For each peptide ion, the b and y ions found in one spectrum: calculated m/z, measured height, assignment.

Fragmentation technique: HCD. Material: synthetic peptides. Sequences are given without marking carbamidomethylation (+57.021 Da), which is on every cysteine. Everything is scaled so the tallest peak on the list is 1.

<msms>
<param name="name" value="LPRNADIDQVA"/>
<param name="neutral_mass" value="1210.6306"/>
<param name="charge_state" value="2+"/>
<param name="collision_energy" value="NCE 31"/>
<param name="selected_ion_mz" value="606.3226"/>
<peak_mz>189.123 211.144 276.666 317.182 334.180 367.245 390.722 432.209 448.235 481.288 512.265 552.325 561.799 667.352 780.436 895.463 1001.501 1023.522 1098.554 1122.590</peak_mz>
<height>0.19 0.01 0.01 0.01 0.14 0.02 0.06 0.01 0.57 0.01 0.31 0.05 0.05 0.63 0.37 0.80 0.01 1.00 0.01 0.01</height>
<ion>"y2" "b2" "b5²⁺" "y3" "b6²⁺" "b3" "b7²⁺" "y4" "b8²⁺" "b4" "b9²⁺" "b5" "b10²⁺" "b6" "b7" "b8" "y9" "b9" "y10" "b10"</ion>
</msms>

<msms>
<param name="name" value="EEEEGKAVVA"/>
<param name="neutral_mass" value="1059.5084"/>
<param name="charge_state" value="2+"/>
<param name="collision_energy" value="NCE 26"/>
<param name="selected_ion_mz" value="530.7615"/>
<peak_mz>189.123 259.092 288.192 359.229 387.169 388.135 401.719 436.703 466.240 486.238 487.324 517.178 544.345 574.199 673.388 702.294 773.331 802.430 872.400 931.473 971.468</peak_mz>
<height>1.00 0.48 0.02 0.01 0.03 0.08 0.04 0.13 0.01 0.07 0.04 0.04 0.42 0.02 0.32 0.06 0.19 0.53 0.94 0.03 0.11</height>
<ion>"y2" "b2" "y3" "y4" "b7²⁺" "b3" "y8²⁺" "b8²⁺" "y9²⁺" "b9²⁺" "y5" "b4" "y6" "b5" "y7" "b6" "b7" "y8" "b8" "y9" "b9"</ion>
</msms>

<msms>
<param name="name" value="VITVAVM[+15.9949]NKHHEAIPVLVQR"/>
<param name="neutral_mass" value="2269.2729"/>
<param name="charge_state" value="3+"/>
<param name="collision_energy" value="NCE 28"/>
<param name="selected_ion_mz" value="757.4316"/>
<peak_mz>175.119 213.160 303.178 314.207 356.229 413.276 581.341 623.840 649.870 688.361 711.451 723.880 770.939 780.422 824.535 844.457 844.460 893.991 895.572 929.509 979.044 1024.615 1029.568 1161.674</peak_mz>
<height>0.11 0.40 0.04 0.29 0.08 0.07 0.24 0.08 0.09 0.11 0.86 0.16 0.08 0.34 0.11 0.26 0.26 0.31 0.15 0.58 0.26 0.18 1.00 0.08</height>
<ion>"y1" "b2" "y2" "b3" "y6²⁺" "b4" "y10²⁺" "b11²⁺" "y11²⁺" "b12²⁺" "y6" "b13²⁺" "y13²⁺" "b14²⁺" "y7" "y14²⁺" "b8" "y15²⁺" "y8" "y16²⁺" "y17²⁺" "y9" "y18²⁺" "y10"</ion>
</msms>

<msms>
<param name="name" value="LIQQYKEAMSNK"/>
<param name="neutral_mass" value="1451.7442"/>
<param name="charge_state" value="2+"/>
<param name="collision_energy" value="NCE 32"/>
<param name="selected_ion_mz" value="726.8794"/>
<peak_mz>147.113 227.175 261.156 348.188 355.234 404.205 479.228 483.293 485.737 549.766 550.265 613.795 646.356 670.337 679.308 774.451 807.403 903.493 970.466 974.531 1098.525 1105.571 1226.583 1306.646</peak_mz>
<height>0.65 0.89 0.56 0.82 0.65 0.04 0.47 0.30 0.04 0.08 0.73 0.77 0.21 0.52 0.71 0.05 0.81 0.13 1.00 0.20 0.61 0.12 0.60 0.07</height>
<ion>"y1" "b2" "y2" "y3" "b3" "y7²⁺" "y4" "b4" "y8²⁺" "y9²⁺" "y5" "y10²⁺" "b5" "y11²⁺" "y6" "b6" "y7" "b7" "y8" "b8" "y9" "b9" "y10" "b11"</ion>
</msms>

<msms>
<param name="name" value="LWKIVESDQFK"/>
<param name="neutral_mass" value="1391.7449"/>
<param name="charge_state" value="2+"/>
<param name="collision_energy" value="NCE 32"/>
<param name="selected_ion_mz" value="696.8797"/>
<peak_mz>147.113 294.181 300.171 422.240 428.266 537.267 541.350 547.298 624.299 640.418 753.341 769.461 852.410 965.494 971.520 1093.589 1099.578 1246.647 1279.668</peak_mz>
<height>0.09 0.13 0.53 0.14 0.16 0.08 0.36 0.57 0.29 0.04 0.39 0.02 1.00 0.93 0.02 0.52 0.02 0.01 0.02</height>
<ion>"y1" "y2" "b2" "y3" "b3" "y4" "b4" "y9²⁺" "y5" "b5" "y6" "b6" "y7" "y8" "b8" "y9" "b9" "b10" "y10"</ion>
</msms>

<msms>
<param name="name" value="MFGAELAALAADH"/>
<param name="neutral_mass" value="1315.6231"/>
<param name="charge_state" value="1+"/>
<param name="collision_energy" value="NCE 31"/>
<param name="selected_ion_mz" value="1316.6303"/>
<peak_mz>156.077 271.104 279.116 336.138 342.141 407.175 413.178 526.262 536.217 597.299 649.301 668.336 720.339 781.420 791.376 904.460 910.463 975.497 1038.521 1046.534 1161.561</peak_mz>
<height>0.56 0.44 0.06 0.12 0.47 0.14 0.93 0.84 0.28 0.82 0.31 0.50 0.61 0.29 1.00 0.41 0.12 0.19 0.15 0.07 0.07</height>
<ion>"y1" "y2" "b2" "b3" "y3" "b4" "y4" "y5" "b5" "y6" "b6" "y7" "b7" "y8" "b8" "b9" "y9" "b10" "y11" "b11" "b12"</ion>
</msms>

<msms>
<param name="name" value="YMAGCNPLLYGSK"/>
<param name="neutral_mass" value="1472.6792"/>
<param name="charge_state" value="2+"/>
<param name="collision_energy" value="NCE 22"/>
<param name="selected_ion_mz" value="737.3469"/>
<peak_mz>147.113 234.145 291.166 295.111 366.148 423.170 454.230 526.266 554.776 567.314 583.200 590.295 655.815 680.398 697.243 777.451 891.493 907.380 1020.464 1051.524 1108.546 1179.583 1183.527 1240.549 1310.623</peak_mz>
<height>0.04 0.02 0.26 0.51 0.18 0.04 0.32 0.03 0.03 0.11 0.06 0.46 0.21 0.01 0.09 0.34 0.22 0.04 0.11 0.14 0.47 1.00 0.10 0.01 0.03</height>
<ion>"y1" "y2" "y3" "b2" "b3" "b4" "y4" "y9²⁺" "y10²⁺" "y5" "b5" "y11²⁺" "y12²⁺" "y6" "b6" "y7" "y8" "b8" "b9" "y9" "y10" "y11" "b10" "b11" "y12"</ion>
</msms>

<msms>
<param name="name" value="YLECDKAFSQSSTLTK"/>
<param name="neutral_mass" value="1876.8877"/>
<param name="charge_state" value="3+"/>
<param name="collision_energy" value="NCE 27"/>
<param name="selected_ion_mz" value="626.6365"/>
<peak_mz>147.113 248.160 277.155 361.245 382.711 406.197 426.227 440.697 462.292 514.231 549.324 557.747 566.228 599.327 621.777 636.356 656.841 665.293 681.255 736.856 764.415 801.377 809.350 851.447 857.919 866.398 880.387 998.515 1027.455 1069.552 1114.487 1197.647 1242.546 1312.674</peak_mz>
<height>0.05 0.08 0.27 0.02 0.01 0.04 0.02 0.01 0.03 0.01 0.06 0.01 0.01 0.06 0.01 0.18 0.06 0.01 0.01 0.32 0.06 1.00 0.01 0.14 0.28 0.01 0.05 0.08 0.03 0.07 0.01 0.01 0.01 0.01</height>
<ion>"y1" "y2" "b2" "y3" "y7²⁺" "b3" "y8²⁺" "b7²⁺" "y4" "b8²⁺" "y5" "b9²⁺" "b4" "y11²⁺" "b10²⁺" "y6" "y12²⁺" "b11²⁺" "b5" "y13²⁺" "y7" "y14²⁺" "b6" "y8" "y15²⁺" "b15²⁺" "b7" "y9" "b8" "y10" "b9" "y11" "b10" "y12"</ion>
</msms>

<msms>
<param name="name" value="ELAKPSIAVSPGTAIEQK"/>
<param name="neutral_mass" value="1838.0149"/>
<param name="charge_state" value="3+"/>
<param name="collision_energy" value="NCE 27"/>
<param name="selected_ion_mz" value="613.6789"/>
<peak_mz>147.113 243.134 275.171 314.171 370.221 404.214 405.740 422.232 442.266 455.274 465.748 498.790 517.298 547.316 588.335 626.351 689.383 699.385 739.435 746.404 763.433 798.951 810.472 843.457 909.540 930.489 996.572 1029.557 1100.595 1150.647</peak_mz>
<height>0.03 0.04 0.05 0.02 0.01 0.03 0.11 0.94 0.02 0.07 0.36 0.07 0.06 0.01 0.07 0.01 0.09 0.01 0.08 0.24 0.01 0.04 0.46 1.00 0.20 0.34 0.19 0.05 0.01 0.01</height>
<ion>"y1" "b2" "y2" "b3" "b7²⁺" "y3" "b8²⁺" "y8²⁺" "b4" "b9²⁺" "y9²⁺" "b10²⁺" "y4" "b11²⁺" "y5" "b6" "y6" "y14²⁺" "b7" "y7" "y15²⁺" "y16²⁺" "b8" "y8" "b9" "y9" "b10" "y10" "y11" "b12"</ion>
</msms>

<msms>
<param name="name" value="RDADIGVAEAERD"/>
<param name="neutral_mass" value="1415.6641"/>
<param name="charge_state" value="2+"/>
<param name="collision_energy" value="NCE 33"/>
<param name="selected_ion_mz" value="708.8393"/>
<peak_mz>134.045 272.135 290.146 343.172 364.190 399.709 419.188 458.199 464.230 490.226 499.749 571.283 619.268 628.305 642.321 690.305 727.373 789.374 798.410 846.395 927.453 959.479 998.490 1074.506 1127.533 1145.543 1260.570</peak_mz>
<height>0.01 0.19 0.22 0.05 0.03 0.07 0.01 1.00 0.05 0.34 0.02 0.09 0.03 0.19 0.43 0.10 0.20 0.04 0.14 0.17 0.31 0.74 0.08 0.07 0.15 0.19 0.10</height>
<ion>"y1" "b2" "y2" "b3" "b7²⁺" "b8²⁺" "y3" "b4" "b9²⁺" "y4" "b10²⁺" "b5" "y5" "b6" "b12²⁺" "y6" "b7" "y7" "b8" "y8" "b9" "y9" "b10" "y10" "b11" "y11" "y12"</ion>
</msms>

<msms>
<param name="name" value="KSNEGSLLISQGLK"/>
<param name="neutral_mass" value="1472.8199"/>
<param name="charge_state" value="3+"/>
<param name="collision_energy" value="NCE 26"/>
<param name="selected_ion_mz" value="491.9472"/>
<peak_mz>147.113 258.624 260.197 266.658 302.140 317.218 323.200 330.177 358.682 379.742 415.224 436.284 445.277 459.220 471.766 515.282 516.241 532.309 603.273 607.822 645.393 716.357 758.477 829.441 871.561 942.525 958.593</peak_mz>
<height>0.03 0.01 0.02 0.01 0.02 0.08 0.11 0.01 0.02 0.04 0.03 0.01 0.07 0.02 0.01 0.03 0.03 0.82 0.29 0.01 1.00 0.79 0.31 0.39 0.02 0.02 0.01</height>
<ion>"y1" "b5²⁺" "y2" "y5²⁺" "b6²⁺" "y3" "y6²⁺" "b3" "b7²⁺" "y7²⁺" "b8²⁺" "y8²⁺" "y4" "b4" "b9²⁺" "b10²⁺" "b5" "y5" "b6" "b12²⁺" "y6" "b7" "y7" "b8" "y8" "b9" "y9"</ion>
</msms>

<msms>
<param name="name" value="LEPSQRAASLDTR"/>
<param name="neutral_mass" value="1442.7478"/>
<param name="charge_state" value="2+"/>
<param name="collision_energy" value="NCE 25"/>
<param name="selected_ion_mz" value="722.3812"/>
<peak_mz>175.119 243.134 276.167 391.194 591.310 601.318 711.378 733.384 1168.596 1269.643</peak_mz>
<height>0.02 0.02 1.00 0.01 0.01 0.47 0.01 0.01 0.78 0.01</height>
<ion>"y1" "b2" "y2" "y3" "y5" "y11²⁺" "b6" "y7" "b11" "b12"</ion>
</msms>

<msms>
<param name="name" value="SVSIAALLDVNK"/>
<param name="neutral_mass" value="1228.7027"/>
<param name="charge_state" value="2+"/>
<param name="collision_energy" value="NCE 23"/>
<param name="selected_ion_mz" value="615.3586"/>
<peak_mz>147.113 187.108 261.156 274.140 360.224 387.224 458.261 475.251 522.308 529.298 588.335 701.419 772.456 843.493 956.578 1043.609</peak_mz>
<height>0.11 0.19 0.03 0.20 0.07 0.12 0.05 0.07 0.24 0.02 0.12 0.16 0.25 1.00 0.07 0.41</height>
<ion>"y1" "b2" "y2" "b3" "y3" "b4" "b5" "y4" "y10²⁺" "b6" "y5" "y6" "y7" "y8" "y9" "y10"</ion>
</msms>

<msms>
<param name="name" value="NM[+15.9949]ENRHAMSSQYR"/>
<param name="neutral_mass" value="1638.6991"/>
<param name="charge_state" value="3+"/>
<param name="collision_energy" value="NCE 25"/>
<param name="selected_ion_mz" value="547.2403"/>
<peak_mz>175.119 262.086 386.176 399.669 421.695 435.188 466.241 490.224 500.708 544.224 553.273 568.275 587.740 625.296 640.305 651.769 661.272 689.818 733.301 763.335 771.345 798.331 842.383</peak_mz>
<height>0.08 0.18 0.14 0.62 0.09 0.93 0.02 0.02 0.31 0.12 0.13 0.06 0.02 0.38 0.71 0.03 0.06 1.00 0.09 0.12 0.67 0.15 0.34</height>
<ion>"y1" "b2" "y6²⁺" "b6²⁺" "y7²⁺" "b7²⁺" "y3" "y8²⁺" "b8²⁺" "b9²⁺" "y4" "y9²⁺" "b10²⁺" "y10²⁺" "y5" "b11²⁺" "b5" "y11²⁺" "b12²⁺" "y12²⁺" "y6" "b6" "y7"</ion>
</msms>